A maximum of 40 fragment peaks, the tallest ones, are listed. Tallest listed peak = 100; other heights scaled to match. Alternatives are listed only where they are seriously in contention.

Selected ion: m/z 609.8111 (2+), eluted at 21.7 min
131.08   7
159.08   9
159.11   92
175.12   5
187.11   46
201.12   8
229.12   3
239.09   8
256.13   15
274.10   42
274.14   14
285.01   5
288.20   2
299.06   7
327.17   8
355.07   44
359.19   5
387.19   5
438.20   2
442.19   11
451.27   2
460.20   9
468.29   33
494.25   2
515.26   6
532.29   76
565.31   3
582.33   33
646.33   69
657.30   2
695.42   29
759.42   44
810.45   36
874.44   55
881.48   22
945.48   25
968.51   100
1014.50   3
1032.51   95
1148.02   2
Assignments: 131.08: int(SA-CO), 159.08: int(SA), 159.11: a2, 175.12: y1, 187.11: b2, 201.12: int(DI-CO), 229.12: int(DI), 256.13: b3-H2O, 274.10: int(SAD), 274.14: b3, 288.20: y2, 327.17: b4-H2O, 387.19: int(SADI), 442.19: b5-H2O, 460.20: b5, 468.29: y4-CH4SO, 515.26: y4-NH3, 532.29: y4, 582.33: y5-CH4SO, 646.33: y5, 695.42: y6-CH4SO, 759.42: y6, 810.45: y7-CH4SO, 874.44: y7, 881.48: y8-CH4SO, 945.48: y8, 968.51: y9-CH4SO, 1014.50: y9-H2O, 1032.51: y9
Ranking:
* SVSADINPM(+15.99)LR - 0.99
Calculated mass: 1217.6074 Da | Intensity explained: 92% | From protein: ATP synthase subunit D (SS50377_16994, V6LFK1) | Taxon: Spironucleus salmonicida

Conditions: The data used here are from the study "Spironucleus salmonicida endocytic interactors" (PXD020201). The sample was sourced from Spironucleus salmonicida. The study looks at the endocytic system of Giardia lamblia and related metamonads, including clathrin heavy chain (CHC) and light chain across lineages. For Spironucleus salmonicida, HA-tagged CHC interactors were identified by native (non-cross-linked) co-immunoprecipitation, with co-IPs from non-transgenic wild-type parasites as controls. Conditions of this sample: extract: native anti-HA co-immunoprecipitation eluate. enzyme=trypsin. Instrument for these spectra: Orbitrap Fusion Lumos.